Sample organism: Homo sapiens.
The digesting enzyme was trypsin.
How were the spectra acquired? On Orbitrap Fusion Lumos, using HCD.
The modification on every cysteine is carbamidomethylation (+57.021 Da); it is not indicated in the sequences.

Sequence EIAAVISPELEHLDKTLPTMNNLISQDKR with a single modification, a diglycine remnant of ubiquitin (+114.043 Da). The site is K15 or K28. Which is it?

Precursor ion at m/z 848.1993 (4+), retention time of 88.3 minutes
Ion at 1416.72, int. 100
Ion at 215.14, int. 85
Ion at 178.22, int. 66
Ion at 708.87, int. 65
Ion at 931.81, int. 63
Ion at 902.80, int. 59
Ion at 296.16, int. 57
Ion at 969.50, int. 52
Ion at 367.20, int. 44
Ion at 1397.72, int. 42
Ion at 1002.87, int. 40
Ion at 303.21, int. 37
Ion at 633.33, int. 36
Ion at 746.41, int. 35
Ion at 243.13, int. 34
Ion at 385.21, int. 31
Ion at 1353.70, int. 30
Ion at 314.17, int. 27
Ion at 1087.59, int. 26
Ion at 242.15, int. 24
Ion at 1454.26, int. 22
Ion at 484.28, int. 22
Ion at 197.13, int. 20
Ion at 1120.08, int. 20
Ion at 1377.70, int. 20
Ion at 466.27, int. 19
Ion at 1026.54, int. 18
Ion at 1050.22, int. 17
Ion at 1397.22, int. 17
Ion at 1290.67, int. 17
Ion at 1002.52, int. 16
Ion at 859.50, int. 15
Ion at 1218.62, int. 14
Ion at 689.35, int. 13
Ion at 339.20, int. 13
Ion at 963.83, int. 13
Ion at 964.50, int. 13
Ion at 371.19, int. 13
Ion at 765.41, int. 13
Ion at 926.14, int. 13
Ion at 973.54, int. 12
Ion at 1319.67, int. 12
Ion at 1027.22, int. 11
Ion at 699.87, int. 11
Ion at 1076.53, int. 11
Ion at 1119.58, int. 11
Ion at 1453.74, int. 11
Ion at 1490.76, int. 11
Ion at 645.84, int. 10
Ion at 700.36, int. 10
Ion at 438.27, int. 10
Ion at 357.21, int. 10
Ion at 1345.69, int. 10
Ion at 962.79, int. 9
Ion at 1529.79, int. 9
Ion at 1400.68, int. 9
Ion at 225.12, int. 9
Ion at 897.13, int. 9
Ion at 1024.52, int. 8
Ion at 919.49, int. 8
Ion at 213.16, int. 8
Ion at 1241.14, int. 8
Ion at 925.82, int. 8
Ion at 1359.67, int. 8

The modification resides on K15; written in full, EIAAVISPELEHLDK[GG]TLPTMNNLISQDKR. ion(s): y2 at 303.21, y12(2+) at 708.87 and y12 at 1416.72 | fits: K15 | does not fit: K28.

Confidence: firm, 99%
Peak annotations: internal VI 213.16, a2 215.14, b2-H2O 225.12, internal AAV 242.15, b2 243.13, b3-H2O 296.16, y2 303.21, b3 314.17, a4 357.21, b4-H2O 367.20, b4 385.21, b5-H2O 466.27, b5 484.28, y5 633.33, y12-H2O(2+) 699.87, y12-NH3(2+) 700.36, y12(2+) 708.87, y6 746.41, y13(2+) 765.41, y7 859.50, y22(3+) 902.80, y23(3+) 931.81, y24(3+) 969.50, y8 973.54, y25(3+) 1002.52, y25(3+) iso1 1002.87, y9 1087.59, y18(2+) 1119.58, y18(2+) iso1 1120.08, y10 1218.62, y11 1319.67, y22(2+) 1353.70, y23(2+) 1397.22, y23(2+) iso1 1397.72, y12 1416.72, y24(2+) 1453.74, y13 1529.79